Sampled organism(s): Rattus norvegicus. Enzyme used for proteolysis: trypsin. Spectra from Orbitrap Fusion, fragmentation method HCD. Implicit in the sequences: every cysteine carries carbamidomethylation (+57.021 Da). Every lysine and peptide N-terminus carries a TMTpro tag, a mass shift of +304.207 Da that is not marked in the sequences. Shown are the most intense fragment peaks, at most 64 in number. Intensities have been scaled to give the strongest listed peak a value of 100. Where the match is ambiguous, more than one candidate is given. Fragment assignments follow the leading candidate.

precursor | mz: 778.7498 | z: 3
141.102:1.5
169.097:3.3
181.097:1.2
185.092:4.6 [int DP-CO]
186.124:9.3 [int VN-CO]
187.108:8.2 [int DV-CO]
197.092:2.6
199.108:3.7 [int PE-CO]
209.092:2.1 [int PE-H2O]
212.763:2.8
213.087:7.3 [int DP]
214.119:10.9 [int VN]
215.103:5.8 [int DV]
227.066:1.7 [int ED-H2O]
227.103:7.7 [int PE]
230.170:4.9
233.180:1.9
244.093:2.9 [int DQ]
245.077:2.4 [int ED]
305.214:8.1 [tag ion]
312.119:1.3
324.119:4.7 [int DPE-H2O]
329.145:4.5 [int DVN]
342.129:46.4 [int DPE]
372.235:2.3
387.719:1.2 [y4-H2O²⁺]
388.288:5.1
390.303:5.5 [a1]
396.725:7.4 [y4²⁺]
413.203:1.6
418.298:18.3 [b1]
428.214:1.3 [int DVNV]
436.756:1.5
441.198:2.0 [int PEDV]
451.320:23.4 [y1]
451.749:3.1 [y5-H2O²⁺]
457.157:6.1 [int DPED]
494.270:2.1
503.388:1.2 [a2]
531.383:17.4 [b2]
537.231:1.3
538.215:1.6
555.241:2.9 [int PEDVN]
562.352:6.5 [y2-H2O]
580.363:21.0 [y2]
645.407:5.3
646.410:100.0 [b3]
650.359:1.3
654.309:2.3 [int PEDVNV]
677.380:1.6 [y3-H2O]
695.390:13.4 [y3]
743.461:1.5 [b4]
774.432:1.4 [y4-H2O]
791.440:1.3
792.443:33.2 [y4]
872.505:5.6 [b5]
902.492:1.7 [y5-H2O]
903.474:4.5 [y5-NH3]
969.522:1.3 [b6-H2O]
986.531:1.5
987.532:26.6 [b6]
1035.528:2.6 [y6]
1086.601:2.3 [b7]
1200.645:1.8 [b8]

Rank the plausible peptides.
LLDPEDVNVDQPDEK
Posterior probability: 99%